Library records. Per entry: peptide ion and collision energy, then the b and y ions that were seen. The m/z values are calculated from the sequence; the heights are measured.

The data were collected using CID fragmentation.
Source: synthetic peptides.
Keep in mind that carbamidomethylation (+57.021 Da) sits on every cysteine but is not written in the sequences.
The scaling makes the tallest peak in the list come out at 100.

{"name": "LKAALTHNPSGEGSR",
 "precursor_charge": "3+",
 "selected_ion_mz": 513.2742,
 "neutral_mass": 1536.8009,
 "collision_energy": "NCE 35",
 "peaks": [[157.115,1,"b3^2"],[160.090,1,"y3^2"],[175.119,1,"y1"],[192.634,1,"b4^2"],[224.611,1,"y4^2"],[242.186,34,"b2"],[249.176,1,"b5^2"],[253.122,1,"y5^2"],[262.151,1,"y2"],[296.638,2,"y6^2"],[313.223,7,"b3"],[319.172,10,"y3"],[345.164,34,"y7^2"],[368.229,14,"b7^2"],[384.261,5,"b4"],[425.251,58,"b8^2"],[448.215,4,"y4"],[470.715,18,"y9^2"],[473.777,4,"b9^2"],[497.345,8,"b5"],[505.237,26,"y5"],[521.239,8,"y10^2"],[545.804,2,"b11^2"],[577.781,16,"y11^2"],[592.269,15,"y6"],[598.392,4,"b6"],[610.325,9,"b12^2"],[613.300,33,"y12^2"],[638.836,1,"b13^2"],[682.352,2,"b14^2"],[689.321,100,"y7"],[712.866,16,"y14^2"],[735.451,11,"b7"],[803.364,21,"y8"],[849.494,11,"b8"],[940.423,4,"y9"],[946.547,1,"b9"],[1033.579,1,"b10"],[1041.471,1,"y10"],[1090.600,1,"b11"],[1225.592,1,"y12"]]}

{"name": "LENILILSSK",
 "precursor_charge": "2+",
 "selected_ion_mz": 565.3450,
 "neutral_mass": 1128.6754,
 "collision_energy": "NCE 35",
 "peaks": [[234.145,4,"y2"],[243.134,26,"b2"],[321.177,35,"y3"],[357.177,17,"b3"],[434.261,34,"y4"],[444.282,2,"y8^2"],[470.261,29,"b4"],[508.803,1,"y9^2"],[547.345,42,"y5"],[583.345,15,"b5"],[660.429,75,"y6"],[696.429,21,"b6"],[773.513,16,"y7"],[809.513,23,"b7"],[887.556,100,"y8"],[896.545,6,"b8"],[983.577,1,"b9"],[1016.599,6,"y9"]]}

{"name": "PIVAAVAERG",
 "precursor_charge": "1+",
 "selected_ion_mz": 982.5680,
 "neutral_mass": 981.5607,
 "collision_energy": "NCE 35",
 "peaks": [[310.213,21,"b3"],[361.183,2,"y3"],[381.250,24,"b4"],[432.220,6,"y4"],[452.287,65,"b5"],[531.289,4,"y5"],[551.355,53,"b6"],[602.326,10,"y6"],[622.392,29,"b7"],[673.363,7,"y7"],[751.435,25,"b8"],[772.431,7,"y8"],[885.515,7,"y9"],[907.536,100,"b9"]]}

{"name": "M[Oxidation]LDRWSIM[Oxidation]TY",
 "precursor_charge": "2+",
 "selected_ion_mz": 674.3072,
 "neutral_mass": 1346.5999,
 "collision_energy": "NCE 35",
 "peaks": [[261.127,3,"b2"],[283.129,23,"y2"],[376.154,1,"b3"],[403.187,1,"b6^2"],[430.164,32,"y3"],[459.729,1,"b7^2"],[532.255,10,"b4"],[533.246,31,"b8^2"],[543.248,13,"y4"],[544.247,2,"y8^2"],[583.770,100,"b9^2"],[600.790,1,"y9^2"],[630.280,12,"y5"],[718.334,13,"b5"],[805.366,17,"b6"],[816.360,5,"y6"],[918.450,75,"b7"],[972.461,3,"y7"],[1065.486,47,"b8"],[1087.488,4,"y8"],[1166.533,4,"b9"],[1200.572,1,"y9"]]}

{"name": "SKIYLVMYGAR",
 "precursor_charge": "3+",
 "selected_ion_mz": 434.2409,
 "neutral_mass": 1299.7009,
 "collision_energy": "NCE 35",
 "peaks": [[152.092,1,"y3^2"],[165.113,1,"b3^2"],[175.119,2,"y1"],[216.134,7,"b2"],[233.624,26,"y4^2"],[246.156,4,"y2"],[299.144,81,"y5^2"],[303.178,69,"y3"],[303.186,69,"b5^2"],[329.218,1,"b3"],[348.679,13,"y6^2"],[352.721,71,"b6^2"],[405.221,7,"y7^2"],[418.241,74,"b7^2"],[466.241,100,"y4"],[486.752,3,"y8^2"],[492.282,3,"b4"],[499.773,62,"b8^2"],[528.283,10,"b9^2"],[543.294,4,"y9^2"],[597.281,71,"y5"],[605.366,36,"b5"],[607.342,4,"y10^2"],[696.350,4,"y6"],[704.434,55,"b6"],[809.434,1,"y7"],[835.475,16,"b7"]]}

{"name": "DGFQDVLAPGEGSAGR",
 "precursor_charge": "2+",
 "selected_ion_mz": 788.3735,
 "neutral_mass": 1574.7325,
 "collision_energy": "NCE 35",
 "peaks": [[232.140,1,"y2"],[303.178,1,"y3"],[320.124,1,"b3"],[390.210,1,"y4"],[401.196,1,"y9^2"],[447.231,3,"y5"],[448.183,2,"b4"],[507.272,1,"y11^2"],[563.210,3,"b5"],[576.274,1,"y6"],[628.815,2,"y13^2"],[633.295,2,"y7"],[662.278,13,"b6"],[702.349,1,"y14^2"],[730.348,100,"y8"],[775.362,25,"b7"],[801.385,49,"y9"],[846.399,52,"b8"],[914.469,29,"y10"],[943.452,1,"b9"],[1000.473,1,"b10"],[1013.537,4,"y11"],[1128.564,4,"y12"],[1129.516,4,"b11"],[1186.537,1,"b12"],[1256.623,1,"y13"],[1273.570,1,"b13"],[1344.607,1,"b14"],[1401.628,1,"b15"]]}

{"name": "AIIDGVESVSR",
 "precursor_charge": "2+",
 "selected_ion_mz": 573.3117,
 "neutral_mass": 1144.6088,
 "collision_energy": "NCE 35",
 "peaks": [[175.119,3,"y1"],[185.128,16,"b2"],[262.151,16,"y2"],[289.151,1,"y5^2"],[298.213,11,"b3"],[361.219,10,"y3"],[367.196,2,"y7^2"],[413.239,18,"b4"],[424.709,1,"y8^2"],[448.251,38,"y4"],[470.261,6,"b5"],[481.251,100,"y9^2"],[537.793,3,"y10^2"],[577.294,7,"y5"],[676.362,14,"y6"],[698.372,19,"b7"],[733.384,50,"y7"],[785.404,6,"b8"],[848.411,77,"y8"],[884.472,8,"b9"],[961.495,73,"y9"],[971.504,5,"b10"]]}

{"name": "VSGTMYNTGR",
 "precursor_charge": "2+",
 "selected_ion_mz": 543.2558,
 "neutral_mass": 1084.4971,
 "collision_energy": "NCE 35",
 "peaks": [[175.119,1,"y1"],[187.108,12,"b2"],[232.140,5,"y2"],[244.129,1,"b3"],[305.651,1,"y5^2"],[333.188,10,"y3"],[345.177,12,"b4"],[371.171,4,"y6^2"],[421.695,2,"y7^2"],[447.231,35,"y4"],[450.206,16,"y8^2"],[476.217,26,"b5"],[493.722,24,"y9^2"],[610.294,100,"y5"],[639.281,10,"b6"],[741.335,62,"y6"],[753.324,3,"b7"],[842.383,13,"y7"],[854.371,2,"b8"],[899.404,71,"y8"],[911.393,1,"b9"],[986.436,20,"y9"]]}

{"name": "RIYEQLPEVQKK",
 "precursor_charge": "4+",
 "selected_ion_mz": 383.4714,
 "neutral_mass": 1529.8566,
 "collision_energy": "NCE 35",
 "peaks": [[138.108,1,"y2^2"],[147.113,3,"y1"],[168.116,1,"y4^3"],[202.137,1,"y3^2"],[211.131,2,"y5^3"],[217.132,3,"b3^2"],[243.482,5,"y6^3"],[270.192,26,"b2"],[281.653,15,"b4^2"],[316.192,2,"y5^2"],[323.862,6,"y8^3"],[345.682,25,"b5^2"],[364.719,100,"y6^2"],[402.224,13,"b6^2"],[421.231,67,"y10^3"],[421.261,67,"y7^2"],[433.256,26,"b3"],[458.926,9,"y11^3"],[485.290,63,"y8^2"],[502.335,4,"y4"],[515.272,2,"b8^2"],[549.811,7,"y9^2"],[562.298,8,"b4"],[631.343,1,"y10^2"],[631.377,1,"y5"],[690.357,16,"b5"],[728.430,1,"y6"],[803.441,1,"b6"]]}

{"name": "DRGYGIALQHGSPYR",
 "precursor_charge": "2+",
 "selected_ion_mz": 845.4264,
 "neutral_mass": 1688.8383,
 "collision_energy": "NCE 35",
 "peaks": [[272.135,1,"b2"],[329.157,1,"b3"],[338.182,1,"y2"],[367.185,1,"b7^2"],[435.235,2,"y3"],[479.249,1,"y8^2"],[492.220,1,"b4"],[522.267,1,"y4"],[549.242,1,"b5"],[556.286,1,"b10^2"],[571.309,1,"y10^2"],[579.289,3,"y5"],[584.797,1,"b11^2"],[628.313,1,"b12^2"],[662.326,1,"b6"],[676.839,1,"b13^2"],[681.352,1,"y12^2"],[709.862,1,"y13^2"],[716.347,5,"y6"],[733.363,2,"b7"],[758.371,5,"b14^2"],[787.913,100,"y14^2"],[844.406,1,"y7"],[846.447,1,"b8"],[957.490,3,"y8"],[974.505,3,"b9"],[1028.527,5,"y9"],[1111.564,3,"b10"],[1141.611,1,"y10"],[1168.586,1,"b11"],[1198.633,2,"y11"],[1255.618,2,"b12"],[1352.671,1,"b13"],[1361.696,1,"y12"],[1418.718,4,"y13"],[1515.734,2,"b14"]]}

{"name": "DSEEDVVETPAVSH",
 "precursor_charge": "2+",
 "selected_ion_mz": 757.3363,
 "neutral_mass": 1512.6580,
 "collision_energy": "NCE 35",
 "peaks": [[243.109,4,"y2"],[332.109,2,"b3"],[342.177,3,"y3"],[413.214,2,"y4"],[420.217,1,"y8^2"],[461.151,6,"b4"],[510.267,65,"y5"],[527.264,1,"y10^2"],[576.178,12,"b5"],[591.786,1,"y11^2"],[611.315,66,"y6"],[656.307,5,"y12^2"],[675.247,68,"b6"],[699.823,3,"y13^2"],[740.357,85,"y7"],[774.315,38,"b7"],[839.426,100,"y8"],[903.358,43,"b8"],[938.494,15,"y9"],[1004.405,47,"b9"],[1053.521,14,"y10"],[1101.458,1,"b10"],[1172.495,3,"b11"],[1182.564,5,"y11"],[1271.564,9,"b12"],[1311.606,1,"y12"],[1358.596,2,"b13"]]}